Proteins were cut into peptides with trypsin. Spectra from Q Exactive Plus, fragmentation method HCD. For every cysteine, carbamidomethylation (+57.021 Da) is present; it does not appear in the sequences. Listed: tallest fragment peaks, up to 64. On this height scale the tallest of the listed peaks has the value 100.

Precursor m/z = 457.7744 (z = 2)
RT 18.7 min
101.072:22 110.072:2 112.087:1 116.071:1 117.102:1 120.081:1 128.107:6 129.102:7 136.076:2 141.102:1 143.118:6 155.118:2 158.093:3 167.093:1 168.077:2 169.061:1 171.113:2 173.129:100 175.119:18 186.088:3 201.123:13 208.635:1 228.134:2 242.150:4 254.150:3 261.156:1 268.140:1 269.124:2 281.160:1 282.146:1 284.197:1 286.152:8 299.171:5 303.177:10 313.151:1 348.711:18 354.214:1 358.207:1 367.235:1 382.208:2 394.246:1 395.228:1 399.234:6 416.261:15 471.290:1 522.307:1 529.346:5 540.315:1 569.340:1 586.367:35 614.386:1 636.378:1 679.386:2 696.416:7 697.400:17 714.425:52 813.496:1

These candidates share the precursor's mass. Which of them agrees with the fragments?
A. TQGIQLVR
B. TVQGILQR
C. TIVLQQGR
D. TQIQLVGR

B. A count of matched b and y ions gives 2 for A, 8 for B, 2 for C and 2 for D.

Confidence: near certain
Labelled peaks:
175.119 y_1 +R
303.177 y_2 +Q
416.261 y_3 +L
529.346 y_4 +I
586.367 y_5 +G
714.425 y_6 +Q
813.496 y_7 +V
201.123 b_2 +TV
158.093 y_1-17
286.152 y_2-17
399.234 y_3-17
569.340 y_5-17
697.400 y_6-17
173.129 a_2
143.118 internal-GI-28
171.113 internal-GI
186.088 internal-QG
228.134 internal-VQ
242.150 internal-LQ
284.197 internal-GIL
299.171 internal-QGI
101.072 imm(Q)
112.087 imm(R-17)